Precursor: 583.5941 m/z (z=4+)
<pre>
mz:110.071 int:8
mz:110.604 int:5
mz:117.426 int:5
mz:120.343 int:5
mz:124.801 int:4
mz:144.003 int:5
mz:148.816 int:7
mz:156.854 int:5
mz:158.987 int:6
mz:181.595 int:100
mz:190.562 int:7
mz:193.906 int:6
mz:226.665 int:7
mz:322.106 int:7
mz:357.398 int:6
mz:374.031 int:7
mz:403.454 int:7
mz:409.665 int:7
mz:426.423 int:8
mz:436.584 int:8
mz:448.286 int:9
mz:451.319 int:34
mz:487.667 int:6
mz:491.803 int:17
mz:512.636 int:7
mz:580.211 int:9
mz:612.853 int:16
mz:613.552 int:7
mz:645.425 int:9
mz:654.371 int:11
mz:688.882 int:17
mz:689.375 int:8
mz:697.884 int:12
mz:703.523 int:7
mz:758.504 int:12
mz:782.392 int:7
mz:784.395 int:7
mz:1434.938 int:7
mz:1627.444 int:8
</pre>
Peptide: [TMTpro]-VQLLHSQNTSLINQK[TMTpro]
Confidence: 0.90
Elemental formula: C90[13C]14H177N25[15N]4O30
Theoretical neutral mass: 2330.3567 Da
Neutral mass: 2330.347 Da
Order taken from the database: V1-L3, Q7-N8, T9-Q14
Explained peaks: imm. H (110.07), b5++ (448.29), y1 (451.32), b6++ (491.80), b8++ (612.85), b3 (645.43), b9-H2O++ (654.37), b10-H2O++ (697.88), b4 (758.50)

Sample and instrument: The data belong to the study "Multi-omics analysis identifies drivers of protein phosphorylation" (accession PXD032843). The sample was taken from Mus musculus. Proteins were cut into peptides with trypsin. Peptides were fragmented with HCD.